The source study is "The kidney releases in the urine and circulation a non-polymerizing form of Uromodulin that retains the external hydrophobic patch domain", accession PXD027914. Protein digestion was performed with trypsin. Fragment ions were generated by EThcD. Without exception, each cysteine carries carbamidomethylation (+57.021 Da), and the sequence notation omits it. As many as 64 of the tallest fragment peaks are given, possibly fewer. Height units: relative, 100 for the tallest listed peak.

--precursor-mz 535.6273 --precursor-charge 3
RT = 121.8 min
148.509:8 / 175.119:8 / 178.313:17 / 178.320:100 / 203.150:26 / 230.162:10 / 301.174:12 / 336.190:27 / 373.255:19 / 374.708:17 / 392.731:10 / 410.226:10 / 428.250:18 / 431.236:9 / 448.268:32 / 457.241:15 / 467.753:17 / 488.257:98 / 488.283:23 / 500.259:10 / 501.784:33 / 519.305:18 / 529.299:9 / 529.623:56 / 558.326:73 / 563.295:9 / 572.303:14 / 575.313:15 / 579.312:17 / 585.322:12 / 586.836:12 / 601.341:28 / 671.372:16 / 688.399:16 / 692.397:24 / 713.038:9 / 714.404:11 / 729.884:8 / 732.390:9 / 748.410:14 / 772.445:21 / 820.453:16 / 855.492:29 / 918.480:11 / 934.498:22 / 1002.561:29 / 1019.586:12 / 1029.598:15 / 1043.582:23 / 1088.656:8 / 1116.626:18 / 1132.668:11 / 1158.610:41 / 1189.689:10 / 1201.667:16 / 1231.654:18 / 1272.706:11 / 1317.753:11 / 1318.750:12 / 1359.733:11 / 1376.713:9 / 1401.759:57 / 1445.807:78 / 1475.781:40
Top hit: TGASAALVNGAIDAFVK (prob. 0.50) / TGASAALVNGALDAFVK (prob. 0.50)
Precursor neutral mass: 1603.860 Da
Marked peaks for the first candidate:
579.312 y5
692.397 y6
820.453 y8
934.498 y9
467.753 y9++
230.162 z2
448.268 z4
563.295 z5
918.480 z9
1201.667 z12
601.341 z12++
1272.706 z13
1359.733 z14
572.303 b7
671.372 b8
688.399 c8
1043.582 c12
1158.610 c13
1376.713 c15
1475.781 c16
529.623 parent-H2O+++
Looks chimeric with: KGAVDSLLAFLGQQR, 3+, precursor 534.97. Ions: y1 175.119, y3 431.236, y4 488.257, y6 748.410, b9 855.492, b10 1002.561